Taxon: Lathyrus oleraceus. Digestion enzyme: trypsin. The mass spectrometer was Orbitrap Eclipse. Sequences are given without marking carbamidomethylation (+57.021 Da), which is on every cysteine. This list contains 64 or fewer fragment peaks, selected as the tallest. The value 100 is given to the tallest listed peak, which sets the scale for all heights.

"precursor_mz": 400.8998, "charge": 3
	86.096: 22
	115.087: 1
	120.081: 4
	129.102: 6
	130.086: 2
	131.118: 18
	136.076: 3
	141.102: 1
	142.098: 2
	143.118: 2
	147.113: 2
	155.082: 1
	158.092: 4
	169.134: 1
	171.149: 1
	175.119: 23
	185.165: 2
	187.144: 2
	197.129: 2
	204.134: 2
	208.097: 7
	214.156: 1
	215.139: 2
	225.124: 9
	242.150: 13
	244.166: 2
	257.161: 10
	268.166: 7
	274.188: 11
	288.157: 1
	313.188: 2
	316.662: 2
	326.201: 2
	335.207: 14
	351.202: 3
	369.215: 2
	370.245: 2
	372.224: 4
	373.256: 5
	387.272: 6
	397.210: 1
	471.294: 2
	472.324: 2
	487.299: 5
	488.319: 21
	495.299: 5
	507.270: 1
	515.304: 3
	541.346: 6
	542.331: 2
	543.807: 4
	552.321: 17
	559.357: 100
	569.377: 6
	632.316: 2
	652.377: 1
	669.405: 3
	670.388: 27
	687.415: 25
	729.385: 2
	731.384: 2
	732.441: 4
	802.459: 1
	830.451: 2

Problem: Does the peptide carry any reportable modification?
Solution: No, none to report.

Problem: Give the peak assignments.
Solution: 175.119: y1 +R; 274.188: y2 +V; 373.256: y3 +V; 472.324: y4 +V; 569.377: y5 +P; 732.441: y6 +Y; 495.299: y8(2+) +TR; 552.321: y9(2+) +N; 632.316: b5; 316.662: b5(2+); 158.092: y1-NH3; 257.161: y2-NH3; 543.807: y9-NH3(2+); 136.076: Y immonium

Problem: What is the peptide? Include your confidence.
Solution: PNTRYPVVVR, very strong, 99%

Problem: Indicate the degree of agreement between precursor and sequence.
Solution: Expected m/z 400.8998; deviation +0.1 ppm.